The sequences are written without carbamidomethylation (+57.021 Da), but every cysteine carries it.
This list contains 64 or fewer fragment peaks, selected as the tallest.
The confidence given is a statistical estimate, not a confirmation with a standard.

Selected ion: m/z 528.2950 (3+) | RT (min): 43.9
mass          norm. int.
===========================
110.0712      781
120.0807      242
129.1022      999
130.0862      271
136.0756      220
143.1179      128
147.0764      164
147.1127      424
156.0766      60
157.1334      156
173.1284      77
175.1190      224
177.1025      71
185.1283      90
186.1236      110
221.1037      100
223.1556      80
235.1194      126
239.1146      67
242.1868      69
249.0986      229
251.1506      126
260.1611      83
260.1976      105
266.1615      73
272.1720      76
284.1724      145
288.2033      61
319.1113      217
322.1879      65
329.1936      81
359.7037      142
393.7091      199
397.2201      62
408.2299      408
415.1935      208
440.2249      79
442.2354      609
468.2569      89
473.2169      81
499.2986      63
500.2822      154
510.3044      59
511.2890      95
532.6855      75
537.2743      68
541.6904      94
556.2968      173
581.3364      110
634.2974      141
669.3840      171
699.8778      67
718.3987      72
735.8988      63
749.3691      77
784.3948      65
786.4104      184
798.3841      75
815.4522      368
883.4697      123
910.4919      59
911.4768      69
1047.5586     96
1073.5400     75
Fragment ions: {"110.07": "imm(H)", "129.10": "y1-H2O", "130.09": "y1-NH3", "147.11": "y1", "157.13": "a2", "185.13": "b2", "266.16": "y2-H2O", "284.17": "y2", "322.19": "int LHA", "537.27": "b10^2", "699.88": "y12^2", "910.49": "y8", "1047.56": "y9", "1073.54": "b10"}
Suggested sequence: IATHLHAEEAIIHK
Est. probability: 90%
Formula: C71H115N21O20 | Calculated mass: 1581.8627 Da | Error: +0.3 ppm | Explained intensity: 33% | Bond coverage: 6 of 13 | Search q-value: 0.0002 | Neutral mass: 1581.863 Da | Order taken from the database: I1-A2, T3-L5, A7-A10

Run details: The peptides result from digestion with trypsin. How were the spectra acquired? On Orbitrap Exploris 480, using HCD.